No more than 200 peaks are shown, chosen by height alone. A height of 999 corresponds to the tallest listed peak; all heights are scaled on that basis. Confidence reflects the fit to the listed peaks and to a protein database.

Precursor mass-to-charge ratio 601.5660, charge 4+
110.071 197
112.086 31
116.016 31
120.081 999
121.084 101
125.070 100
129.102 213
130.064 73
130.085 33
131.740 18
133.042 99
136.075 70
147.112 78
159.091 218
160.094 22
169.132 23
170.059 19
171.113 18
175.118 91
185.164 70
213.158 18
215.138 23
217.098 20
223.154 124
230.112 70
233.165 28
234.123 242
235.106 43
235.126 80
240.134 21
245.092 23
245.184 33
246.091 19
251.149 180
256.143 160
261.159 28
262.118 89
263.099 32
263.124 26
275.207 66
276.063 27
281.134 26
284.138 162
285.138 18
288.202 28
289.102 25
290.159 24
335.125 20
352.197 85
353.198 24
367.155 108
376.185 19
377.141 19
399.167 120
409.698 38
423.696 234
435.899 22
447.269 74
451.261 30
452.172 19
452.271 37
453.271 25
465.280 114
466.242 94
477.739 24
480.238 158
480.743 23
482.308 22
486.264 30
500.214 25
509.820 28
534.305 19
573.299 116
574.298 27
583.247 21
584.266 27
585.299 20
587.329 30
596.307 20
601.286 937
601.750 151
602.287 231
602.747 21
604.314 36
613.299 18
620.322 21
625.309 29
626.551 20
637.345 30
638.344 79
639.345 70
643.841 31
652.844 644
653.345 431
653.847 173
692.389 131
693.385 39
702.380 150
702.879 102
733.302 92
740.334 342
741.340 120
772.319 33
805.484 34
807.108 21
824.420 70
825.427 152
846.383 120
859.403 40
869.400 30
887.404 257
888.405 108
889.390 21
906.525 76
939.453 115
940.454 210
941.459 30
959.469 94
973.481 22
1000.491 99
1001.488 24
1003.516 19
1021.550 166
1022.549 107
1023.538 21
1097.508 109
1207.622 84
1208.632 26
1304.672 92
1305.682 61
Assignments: 147.112 [y1 +K], 275.207 [y2 +K], 692.389 [y6], 805.484 [y7 +L], 906.525 [y8 +T], 1021.550 [y9 +D], 1207.622 [y10 +W], 604.314 [y10^2+], 1304.672 [y11 +P], 652.844 [y11^2+], 702.380 [y12^2+ +V], 251.149 [b2 +HI], 352.197 [b3 +T], 465.280 [b4 +L], 625.309 [b5 +C[+57.0215]], 740.334 [b6 +D], 887.404 [b7 +F], 1000.491 [b8 +I], 129.102 [y1-H2O], 130.085 [y1-NH3], 643.841 [y11-H2O^2+], 447.269 [b4-H2O], 869.400 [b7-H2O], 223.154 [a2], 185.164 [internal-IV-CO], 213.158 [internal-IV], 215.138 [internal-IT], 230.112 [internal-TQ], 233.165 [internal-FI-CO], 235.106 [internal-DF-CO], 256.143 [internal-PW-CO], 261.159 [internal-FI], 263.099 [internal-DF], 276.063 [internal-C[+57.0215]D], 284.138 [internal-PW], 376.185 [internal-DFI], 399.167 [internal-PWD], 500.214 [internal-PWDT], 613.299 [internal-PWDTL], 110.071 [immonium H], 120.081 [immonium F], 133.042 [immonium C(cam)], 159.091 [immonium W], 121.084 [immonium F isotope], 160.094 [immonium W isotope], 353.198 [b3 isotope], 653.345 [y11^2+ isotope], 653.847 [y11^2+ 2nd isotope], 702.879 [y12^2+ isotope], 741.340 [b6 isotope], 888.405 [b7 isotope], 1001.488 [b8 isotope], 1022.549 [y9 isotope], 1208.632 [y10 isotope], 1305.682 [y11 isotope]
Likeliest peptide: HITLC[+57.0215]DFIVPWDTLSTTQKK
Confidence: high
Close rivals: none
PTMs: carbamidomethylation on C5
Formula: C109H171N27O32S
Cleavages seen: 15 of 19
Source protein: Metalloproteinase inhibitor 2 (TIMP2, P16035)
Position in protein: 123-142

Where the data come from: Taxon: Homo sapiens. Sample conditions: material: urine; clinical group: healthy; extract: protein fraction (ultrafiltration retentate, digested); fraction: fraction 7-9; method: LC-MS/MS, Q Exactive. Dissociation method: HCD.